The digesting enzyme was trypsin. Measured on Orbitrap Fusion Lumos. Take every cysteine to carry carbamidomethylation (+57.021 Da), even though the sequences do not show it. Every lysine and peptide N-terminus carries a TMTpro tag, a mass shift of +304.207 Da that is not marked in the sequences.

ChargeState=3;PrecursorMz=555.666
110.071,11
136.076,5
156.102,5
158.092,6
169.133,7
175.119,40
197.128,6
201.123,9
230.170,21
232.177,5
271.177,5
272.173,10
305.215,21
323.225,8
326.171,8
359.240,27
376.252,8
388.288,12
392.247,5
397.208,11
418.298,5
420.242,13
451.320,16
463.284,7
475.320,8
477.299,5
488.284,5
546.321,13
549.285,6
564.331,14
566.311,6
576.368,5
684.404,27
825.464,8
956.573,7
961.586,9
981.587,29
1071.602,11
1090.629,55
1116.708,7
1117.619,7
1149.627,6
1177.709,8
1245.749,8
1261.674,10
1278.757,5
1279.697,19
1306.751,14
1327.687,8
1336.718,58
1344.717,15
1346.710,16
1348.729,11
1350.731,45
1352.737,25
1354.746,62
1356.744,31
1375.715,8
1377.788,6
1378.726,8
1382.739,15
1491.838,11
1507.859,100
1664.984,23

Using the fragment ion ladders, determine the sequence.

For precursor m/z 555.666 and charge 3+: neutral mass 1663.976 Da.

Here is the y series, read from the C-terminus and starting from water plus a proton (19.018):
y1 175.119: +156.101 = R
y3 359.240: +184.121 = a mass that would fit A + L/I
y4 488.284: +129.044 = E
y6 684.404: +196.120 = a mass that would fit P + V
y7 1116.708: +432.304 = K(+304.21)
y8 1245.749: +129.041 = E
Step from the final y ion to the whole peptide (MH+): 419.23 = D with the terminal +304.21

b series, reading in from the N-terminus, initial value a proton (1.007):
b1 420.242: +419.235 = D with the terminal +304.21
b2 549.285: +129.043 = E
b3 981.587: +432.302 = K(+304.21)
b5 1177.709: +196.122 = a mass that would fit P + V
b6 1306.751: +129.042 = E
b7 1377.788: +71.037 = A
(MH+ - H2O) less the final b ion: 269.18 = a mass that would fit L/I + R

Between the cleavages of b 1377.788 and y 175.119, by the precursor mass: 113.08 = L/I

Partial sequence: DEK{196.122}EALR. Mass does not tell L from I, so L stands for either.

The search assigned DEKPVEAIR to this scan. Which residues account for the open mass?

Gap 196.122 -> PV (196.121)
Calculated mass 1663.975 Da; observed 1663.976 Da.

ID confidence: firm
Fragment assignments: y1 = 175.119 | y3 = 359.240 | y4 = 488.284 | y6 = 684.404 | y7 = 1116.708 | y8 = 1245.749 | b1 = 420.242 | b2 = 549.285 | b3 = 981.587 | b5 = 1177.709 | b6 = 1306.751 | b7 = 1377.788 | y1-NH3 = 158.092 | y2-NH3 = 271.177 | a1 = 392.247 | a6 = 1278.757 | p = 1664.984 | PVE internal = 326.171 | PVEA internal = 397.208 | intact tag = 305.215